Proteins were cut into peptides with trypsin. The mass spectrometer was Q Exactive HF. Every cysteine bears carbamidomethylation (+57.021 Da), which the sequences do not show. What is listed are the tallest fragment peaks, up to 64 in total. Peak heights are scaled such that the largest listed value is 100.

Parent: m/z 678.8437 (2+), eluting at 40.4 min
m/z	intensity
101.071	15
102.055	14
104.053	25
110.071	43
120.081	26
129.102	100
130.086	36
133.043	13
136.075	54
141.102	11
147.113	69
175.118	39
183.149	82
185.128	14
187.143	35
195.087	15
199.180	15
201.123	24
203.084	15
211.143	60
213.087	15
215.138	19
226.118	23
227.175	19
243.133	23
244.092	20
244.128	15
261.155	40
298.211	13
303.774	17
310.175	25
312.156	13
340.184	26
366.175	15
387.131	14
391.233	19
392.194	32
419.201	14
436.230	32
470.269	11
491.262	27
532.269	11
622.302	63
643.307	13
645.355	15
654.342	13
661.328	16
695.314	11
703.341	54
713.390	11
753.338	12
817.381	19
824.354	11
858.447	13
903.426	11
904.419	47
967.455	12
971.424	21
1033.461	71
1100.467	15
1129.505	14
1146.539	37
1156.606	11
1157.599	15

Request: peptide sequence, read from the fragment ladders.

Precursor record: m/z 678.8437 | charge 2+ | neutral mass 1355.673 Da.

y-ion ladder, read starting at the C-terminus, from H2O plus a proton (19.018):
y1 147.113: +128.095 = K
y2 261.155: +114.042 = N
y3 392.194: +131.039 = M
y4 491.262: +99.068 = V
y6 703.341: +212.079 = a gap, perhaps D + P
y7 817.381: +114.040 = N
y8 904.419: +87.038 = S
y9 1033.461: +129.042 = E
y10 1146.539: +113.078 = L/I
Mass difference, last y ion to MH+: 210.14 = a gap, perhaps L/I + P

Series: b; read from: N-terminus; start: a proton (1.007):
b2 211.143: +210.136 = a gap, perhaps L/I + P
b 654.342: +443.199 = an open gap

What the steps support is {210.136}LESN{212.079}VMNK; they leave the rest open. Read L as L or I.

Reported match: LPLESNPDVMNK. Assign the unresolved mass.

210.136: LP, 210.137 by calculation
212.079: PD, 212.080 by calculation
The whole peptide comes to 1355.676 Da, against 1355.673 measured.

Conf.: 0.99
Explained peaks: {"102.055": "immonium E", "104.053": "immonium M", "129.102": "y1-18", "130.086": "y1-17", "147.113": "y1", "183.149": "a2", "211.143": "b2", "213.087": "PD internal", "215.138": "LE-28 internal", "243.133": "LE internal", "244.128": "y2-17", "261.155": "y2", "312.156": "PDV internal", "340.184": "PLE internal", "392.194": "y3", "491.262": "y4", "622.302": "y11^2+", "654.342": "b6", "703.341": "y6", "817.381": "y7", "904.419": "y8", "1033.461": "y9", "1129.505": "y10-17", "1146.539": "y10"}